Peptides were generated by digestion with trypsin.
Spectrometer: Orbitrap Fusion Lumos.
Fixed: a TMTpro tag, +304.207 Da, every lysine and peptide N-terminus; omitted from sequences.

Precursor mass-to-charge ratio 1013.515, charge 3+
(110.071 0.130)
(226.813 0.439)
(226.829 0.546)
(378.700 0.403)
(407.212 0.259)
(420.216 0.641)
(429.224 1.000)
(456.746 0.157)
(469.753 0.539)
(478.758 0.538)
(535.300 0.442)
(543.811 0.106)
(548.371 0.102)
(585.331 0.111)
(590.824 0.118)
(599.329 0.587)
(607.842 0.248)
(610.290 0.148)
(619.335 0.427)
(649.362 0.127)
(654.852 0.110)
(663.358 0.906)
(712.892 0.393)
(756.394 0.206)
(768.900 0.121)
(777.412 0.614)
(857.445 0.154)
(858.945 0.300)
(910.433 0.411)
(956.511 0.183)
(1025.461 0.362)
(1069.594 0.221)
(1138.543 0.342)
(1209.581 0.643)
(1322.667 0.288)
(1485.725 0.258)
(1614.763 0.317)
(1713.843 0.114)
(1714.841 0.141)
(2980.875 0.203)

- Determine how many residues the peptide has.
  Number of residues: 24.

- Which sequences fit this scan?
  DAQHTVLQQVEYLALDNSVTGYNR (90%)

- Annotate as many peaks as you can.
  610.290,y5
910.433,y8
1025.461,y9
1138.543,y10
1209.581,y11
1322.667,y12
1485.725,y13
1614.763,y14
1713.843,y15
619.335,b3
756.394,b4
378.700,b4^2
857.445,b5
429.224,b5^2
956.511,b6
478.758,b6^2
1069.594,b7
535.300,b7^2
599.329,b8^2
663.358,b9^2
712.892,b10^2
777.412,b11^2
858.945,b12^2
420.216,b5-H2O^2
469.753,b6-H2O^2
768.900,b11-NH3^2
110.071,H immonium
1714.841,y15 iso1

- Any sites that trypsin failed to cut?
  Missed cleavages: none.

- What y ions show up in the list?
  y5, y8, y9, y10, y11, y12, y13, y14 and y15.

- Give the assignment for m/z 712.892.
  mz=712.892; ion=b10^2; description=the first 10 residues (DAQHTVLQQV), charge 2+

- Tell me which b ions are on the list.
  b3, b4, b5, b6, b7, b8, b9, b10, b11 and b12.